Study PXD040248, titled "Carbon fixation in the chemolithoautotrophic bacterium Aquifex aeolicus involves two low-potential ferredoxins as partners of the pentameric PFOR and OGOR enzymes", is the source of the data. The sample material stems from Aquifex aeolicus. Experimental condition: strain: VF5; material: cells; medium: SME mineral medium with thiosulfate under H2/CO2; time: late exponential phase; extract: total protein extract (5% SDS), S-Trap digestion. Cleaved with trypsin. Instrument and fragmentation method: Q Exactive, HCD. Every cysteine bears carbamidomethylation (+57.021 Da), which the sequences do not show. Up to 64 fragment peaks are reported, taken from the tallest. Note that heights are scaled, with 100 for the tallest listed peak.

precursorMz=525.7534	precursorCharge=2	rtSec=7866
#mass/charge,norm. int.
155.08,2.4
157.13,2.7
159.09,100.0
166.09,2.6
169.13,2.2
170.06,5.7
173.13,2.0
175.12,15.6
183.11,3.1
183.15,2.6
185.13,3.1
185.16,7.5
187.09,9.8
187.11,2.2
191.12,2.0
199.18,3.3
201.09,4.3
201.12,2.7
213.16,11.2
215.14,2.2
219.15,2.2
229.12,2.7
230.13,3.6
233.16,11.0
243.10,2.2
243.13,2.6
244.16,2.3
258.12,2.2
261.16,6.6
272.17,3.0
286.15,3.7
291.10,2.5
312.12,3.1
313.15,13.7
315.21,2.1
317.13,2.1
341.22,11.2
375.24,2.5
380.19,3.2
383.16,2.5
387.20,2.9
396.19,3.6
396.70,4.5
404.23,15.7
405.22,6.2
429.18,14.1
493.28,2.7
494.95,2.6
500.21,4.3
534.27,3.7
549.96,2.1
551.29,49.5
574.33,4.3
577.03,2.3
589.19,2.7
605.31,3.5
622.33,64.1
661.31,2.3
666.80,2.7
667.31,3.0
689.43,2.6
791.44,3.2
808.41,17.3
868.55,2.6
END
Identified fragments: 175.12 (y(1)); 404.23 (y(3)); 551.29 (y(4)); 622.33 (y(5)); 808.41 (y(6)); 243.10 (b(2)); 429.18 (b(3)); 500.21 (b(4)); 286.15 (y(2)-NH3); 387.20 (y(3)-NH3); 396.19 (y(6)-NH3++); 230.13 (int WA-CO); 258.12 (int WA); 159.09 (W immonium)
Candidates, best first:
  [+27.9949]-DVWAFTQR, probability 0.85
Precursor mass error: -0.8 ppm
Share of listed intensity explained: 60%
Cleavages seen: 5 of 7
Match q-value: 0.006
Protein's organism: Aquifex aeolicus
Precursor neutral mass: 1049.492 Da